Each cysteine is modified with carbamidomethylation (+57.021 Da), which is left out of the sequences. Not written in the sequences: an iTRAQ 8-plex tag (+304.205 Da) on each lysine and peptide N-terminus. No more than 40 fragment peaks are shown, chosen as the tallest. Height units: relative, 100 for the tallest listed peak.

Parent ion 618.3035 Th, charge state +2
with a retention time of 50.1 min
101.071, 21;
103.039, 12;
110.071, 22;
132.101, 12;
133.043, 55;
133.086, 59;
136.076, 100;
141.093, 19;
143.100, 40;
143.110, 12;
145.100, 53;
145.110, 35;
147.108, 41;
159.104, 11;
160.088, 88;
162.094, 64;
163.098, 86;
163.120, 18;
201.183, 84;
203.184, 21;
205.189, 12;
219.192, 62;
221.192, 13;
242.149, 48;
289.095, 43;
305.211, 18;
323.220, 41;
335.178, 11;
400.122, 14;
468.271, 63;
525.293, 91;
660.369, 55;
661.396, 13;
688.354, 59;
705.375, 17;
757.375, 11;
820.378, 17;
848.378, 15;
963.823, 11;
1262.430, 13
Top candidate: YGYCQQL
Confidence: 95%
Alternatives: none found
Elemental formula: C48[13C]7H82N13[15N]O16S; Precursor mass error: -2.8 ppm; Protein: Fibulin-5 (FBLN5, Q9UBX5); Residues: 174-180; Neutral mass: 1234.592 Da
Peak labels:
101.071 imm Q
132.101 y1
133.043 imm C(cam)
136.076 imm Y
242.149 y2-H2O
305.211 cleaved tag
468.271 b1
525.293 b2
688.354 b3
848.378 b4

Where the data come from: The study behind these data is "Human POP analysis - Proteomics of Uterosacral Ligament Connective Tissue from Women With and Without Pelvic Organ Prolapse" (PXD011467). Organism(s): Homo sapiens. Conditions of this sample: material: uterosacral ligament connective tissue. Peptides were produced with trypsin as the protease. Measured on Q Exactive.